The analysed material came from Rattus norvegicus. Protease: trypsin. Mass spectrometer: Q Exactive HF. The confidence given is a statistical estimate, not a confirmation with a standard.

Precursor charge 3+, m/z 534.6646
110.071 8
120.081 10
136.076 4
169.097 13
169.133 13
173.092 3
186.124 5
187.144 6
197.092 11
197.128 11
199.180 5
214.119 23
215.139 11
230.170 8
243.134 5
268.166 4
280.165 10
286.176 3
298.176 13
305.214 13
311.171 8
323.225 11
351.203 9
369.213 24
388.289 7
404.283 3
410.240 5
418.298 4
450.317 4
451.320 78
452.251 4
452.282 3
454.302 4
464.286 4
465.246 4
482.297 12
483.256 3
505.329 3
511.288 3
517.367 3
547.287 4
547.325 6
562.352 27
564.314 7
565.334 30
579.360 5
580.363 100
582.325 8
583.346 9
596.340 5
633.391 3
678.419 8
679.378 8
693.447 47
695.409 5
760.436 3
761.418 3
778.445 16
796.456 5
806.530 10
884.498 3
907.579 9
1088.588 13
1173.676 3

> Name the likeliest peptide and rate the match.
1) VNPVTALTLLEK[TMTpro] - secure, 99%

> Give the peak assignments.
580.363: y2 | 451.320: y1 | 693.447: y3 | 562.352: y2-H2O | 369.213: int. PVTA | 214.119: b2 | 778.445: b8-H2O | 298.176: int. PVT | 169.133: int. PV-CO | 305.214: intact tag | 482.297: int. PVTAL | 197.092: b2-NH3 | 197.128: int. PV | 215.139: int. LT | 806.530: y4 | 280.165: int. PVT-H2O | 907.579: y5 | 583.346: int. PVTALT | 582.325: b6 | 311.171: b3 | 564.314: b6-H2O | 187.144: int. LT-CO | 186.124: a2 | 695.409: b7 | 796.456: b8 | 410.240: b4 | 243.134: int. LE | 268.166: int. TAL-H2O | 286.176: int. TAL | 173.092: int. TA | 511.288: b5